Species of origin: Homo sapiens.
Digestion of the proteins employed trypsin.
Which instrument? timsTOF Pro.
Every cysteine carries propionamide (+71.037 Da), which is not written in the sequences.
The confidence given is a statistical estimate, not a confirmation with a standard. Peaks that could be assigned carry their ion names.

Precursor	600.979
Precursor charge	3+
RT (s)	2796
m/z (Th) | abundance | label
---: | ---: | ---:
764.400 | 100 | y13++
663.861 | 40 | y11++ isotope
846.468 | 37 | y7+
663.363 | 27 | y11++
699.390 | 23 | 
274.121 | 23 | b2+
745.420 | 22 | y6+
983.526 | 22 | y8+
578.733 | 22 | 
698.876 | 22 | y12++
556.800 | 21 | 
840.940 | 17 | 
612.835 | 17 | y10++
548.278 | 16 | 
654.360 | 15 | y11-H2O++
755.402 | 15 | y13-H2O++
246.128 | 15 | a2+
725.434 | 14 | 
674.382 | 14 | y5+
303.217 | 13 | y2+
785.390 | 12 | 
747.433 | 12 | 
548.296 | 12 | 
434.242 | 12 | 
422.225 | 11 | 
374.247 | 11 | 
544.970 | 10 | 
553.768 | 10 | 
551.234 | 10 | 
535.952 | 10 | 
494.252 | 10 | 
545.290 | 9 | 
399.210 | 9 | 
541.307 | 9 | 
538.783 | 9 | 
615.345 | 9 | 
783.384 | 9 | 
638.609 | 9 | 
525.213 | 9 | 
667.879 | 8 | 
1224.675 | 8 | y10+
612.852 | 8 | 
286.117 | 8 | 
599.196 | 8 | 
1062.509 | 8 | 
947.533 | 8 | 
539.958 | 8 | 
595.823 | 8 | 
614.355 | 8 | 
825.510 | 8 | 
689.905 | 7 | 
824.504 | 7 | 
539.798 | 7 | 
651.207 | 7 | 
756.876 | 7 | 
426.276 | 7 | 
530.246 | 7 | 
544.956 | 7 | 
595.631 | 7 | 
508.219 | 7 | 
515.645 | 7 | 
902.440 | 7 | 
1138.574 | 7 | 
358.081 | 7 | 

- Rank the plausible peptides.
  {"CVMATLQHTAEEIKR": "99%"}

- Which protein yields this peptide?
  Exocyst complex component 2 (EXOC2, Q96KP1), residues 586 to 600.

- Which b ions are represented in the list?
  b2.